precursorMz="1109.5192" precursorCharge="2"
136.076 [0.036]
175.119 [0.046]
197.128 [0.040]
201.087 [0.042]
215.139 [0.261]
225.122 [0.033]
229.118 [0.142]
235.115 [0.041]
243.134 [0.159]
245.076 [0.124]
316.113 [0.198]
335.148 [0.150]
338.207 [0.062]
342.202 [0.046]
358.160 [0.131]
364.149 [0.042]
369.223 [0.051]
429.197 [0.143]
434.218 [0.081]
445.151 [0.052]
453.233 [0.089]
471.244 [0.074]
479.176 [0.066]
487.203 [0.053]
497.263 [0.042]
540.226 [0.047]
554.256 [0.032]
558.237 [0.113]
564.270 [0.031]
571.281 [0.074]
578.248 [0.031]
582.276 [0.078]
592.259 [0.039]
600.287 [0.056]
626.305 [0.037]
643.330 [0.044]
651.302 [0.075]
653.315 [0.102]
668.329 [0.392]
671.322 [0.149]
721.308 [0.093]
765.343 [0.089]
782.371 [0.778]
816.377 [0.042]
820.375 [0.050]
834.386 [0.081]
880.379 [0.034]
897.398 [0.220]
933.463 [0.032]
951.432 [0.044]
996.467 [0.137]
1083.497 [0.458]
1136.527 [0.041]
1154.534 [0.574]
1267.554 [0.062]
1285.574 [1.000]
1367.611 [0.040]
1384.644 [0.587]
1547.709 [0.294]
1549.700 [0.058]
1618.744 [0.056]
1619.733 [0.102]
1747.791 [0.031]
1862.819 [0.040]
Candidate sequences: {"EILDEAYVMASVDNPHVC[+57.0215]R": 0.99}
Chemical formula: C94H148N26O32S2 | Theoretical neutral mass: 2217.0194 Da | Mass error: +2.0 ppm | Explained intensity: 89% | Bond coverage: 17 of 18 | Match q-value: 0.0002 | Stretches of unproven order: E1-I2
Explained peaks: immonium Y at 136.076, y1 at 175.119, internal-EA at 201.087, a2 at 215.139, b2-H2O at 225.122, internal-LD at 229.118, b2 at 243.134, internal-DE at 245.076, internal-DEA at 316.113, y2 at 335.148, b3-H2O at 338.207, internal-ILD at 342.202, internal-LDE at 358.160, internal-EAY at 364.149, internal-LDEA at 429.197, y3 at 434.218, b4-H2O at 453.233, b4 at 471.244, internal-DEAY at 479.176, y4 at 571.281, b5-H2O at 582.276, b5 at 600.287, a6 at 643.330, y5-NH3 at 651.302, b6-H2O at 653.315, y5 at 668.329, b6 at 671.322, y6-NH3 at 765.343, y6 at 782.371, b7-H2O at 816.377, b7 at 834.386, y7-NH3 at 880.379, y7 at 897.398, b8 at 933.463, y8 at 996.467, y9 at 1083.497, y10-H2O at 1136.527, y10 at 1154.534, y11-H2O at 1267.554, y11 at 1285.574, y12-NH3 at 1367.611, y12 at 1384.644, y13 at 1547.709, y14 at 1618.744, y15 at 1747.791, y16 at 1862.819

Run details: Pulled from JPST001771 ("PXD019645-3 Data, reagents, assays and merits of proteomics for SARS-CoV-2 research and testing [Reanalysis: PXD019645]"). Conditions of this sample: material: cells. Proteins were subjected to digestion with trypsin. Spectrometer: Orbitrap Fusion Lumos.